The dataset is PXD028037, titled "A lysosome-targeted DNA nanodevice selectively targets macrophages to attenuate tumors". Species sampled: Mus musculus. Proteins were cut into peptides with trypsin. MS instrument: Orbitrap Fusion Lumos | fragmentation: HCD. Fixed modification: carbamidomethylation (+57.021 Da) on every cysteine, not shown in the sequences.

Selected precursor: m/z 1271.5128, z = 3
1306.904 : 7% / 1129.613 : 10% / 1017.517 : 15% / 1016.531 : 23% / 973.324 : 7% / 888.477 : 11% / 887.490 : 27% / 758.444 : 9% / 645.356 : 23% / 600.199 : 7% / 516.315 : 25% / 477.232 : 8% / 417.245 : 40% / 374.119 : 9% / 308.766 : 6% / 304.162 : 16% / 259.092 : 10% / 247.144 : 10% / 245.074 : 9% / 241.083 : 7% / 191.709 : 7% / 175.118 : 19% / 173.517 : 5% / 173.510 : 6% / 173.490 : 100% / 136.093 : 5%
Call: FVTEPEDEEDEEDEEEEEDDEDLEELEVLER, very likely, 90%
Elemental formula: C156H230N34O77 | Theoretical neutral mass: 3811.5127 Da | Precursor error: +1.0 ppm | Matched intensity: 56% | Species: Mus musculus | Measured neutral mass: 3811.517 Da | Specificity: one end was not made by the enzyme | Order taken from the database: F1-V2, T3-E4, P5-D22
Assigned peaks: 175.118 y1, 304.162 y2, 417.245 y3, 516.315 y4, 645.356 y5, 758.444 y6, 887.490 y7, 1016.531 y8, 1129.613 y9, 247.144 b2, 477.232 b4, 241.083 internal EE-H2O, 259.092 internal EE, 374.119 internal EDE